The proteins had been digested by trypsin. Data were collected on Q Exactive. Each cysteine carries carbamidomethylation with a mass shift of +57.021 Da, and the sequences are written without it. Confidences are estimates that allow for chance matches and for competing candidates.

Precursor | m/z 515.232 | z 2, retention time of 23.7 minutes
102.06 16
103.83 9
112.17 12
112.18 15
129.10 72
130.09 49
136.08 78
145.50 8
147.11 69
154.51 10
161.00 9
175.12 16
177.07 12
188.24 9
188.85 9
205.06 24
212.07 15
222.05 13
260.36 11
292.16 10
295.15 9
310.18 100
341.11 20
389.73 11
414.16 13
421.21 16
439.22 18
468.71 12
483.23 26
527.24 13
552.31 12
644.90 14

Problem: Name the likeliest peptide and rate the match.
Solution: M(ox)GGSELEYK (confident)

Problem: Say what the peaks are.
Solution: 310.18 is y2, 136.08 is immonium Y, 129.10 is y1-H2O, 147.11 is y1, 130.09 is y1-NH3, 483.23 is prec-CH4SO²⁺, 205.06 is b2, 439.22 is y3, 102.06 is immonium E, 421.21 is y3-H2O, 414.16 is b5-CH4SO, 527.24 is b6-CH4SO, 177.07 is a2, 552.31 is y4, 292.16 is y2-H2O

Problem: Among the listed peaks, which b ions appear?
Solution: b2.

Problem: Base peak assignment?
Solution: The annotation at m/z 310.18 is y2, which stands for the last 2 residues (YK), charge 1+.

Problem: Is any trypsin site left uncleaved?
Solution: None were missed.